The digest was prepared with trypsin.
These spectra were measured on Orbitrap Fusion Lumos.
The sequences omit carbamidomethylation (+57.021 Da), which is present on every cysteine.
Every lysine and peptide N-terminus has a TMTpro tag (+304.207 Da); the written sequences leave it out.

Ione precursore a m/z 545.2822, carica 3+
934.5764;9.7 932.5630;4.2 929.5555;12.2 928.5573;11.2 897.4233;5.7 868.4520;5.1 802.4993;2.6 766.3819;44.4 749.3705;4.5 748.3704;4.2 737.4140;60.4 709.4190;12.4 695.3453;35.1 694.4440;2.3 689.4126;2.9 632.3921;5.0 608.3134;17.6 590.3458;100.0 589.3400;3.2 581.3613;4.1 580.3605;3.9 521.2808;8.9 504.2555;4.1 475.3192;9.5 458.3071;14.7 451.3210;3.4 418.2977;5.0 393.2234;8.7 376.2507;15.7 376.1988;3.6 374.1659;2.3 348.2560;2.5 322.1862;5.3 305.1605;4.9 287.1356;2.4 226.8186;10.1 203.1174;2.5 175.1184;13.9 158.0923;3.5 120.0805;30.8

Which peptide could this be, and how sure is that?
AVDFMASSQAFR, firm, 99%

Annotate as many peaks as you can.
b3: 590.3458
b4: 737.4140
y7: 766.3819
y6: 695.3453
imm. F: 120.0805
y5: 608.3134
b1: 376.2507
y1: 175.1184
a4: 709.4190
b2: 475.3192
y4: 521.2808
y3: 393.2234
y8: 897.4233
y2: 322.1862
b5: 868.4520
y2-NH3: 305.1605
y7-H2O: 748.3704
y4-NH3: 504.2555
y3-NH3: 376.1988
y1-NH3: 158.0923
a1: 348.2560
internal SQA: 287.1356
internal ASSQ: 374.1659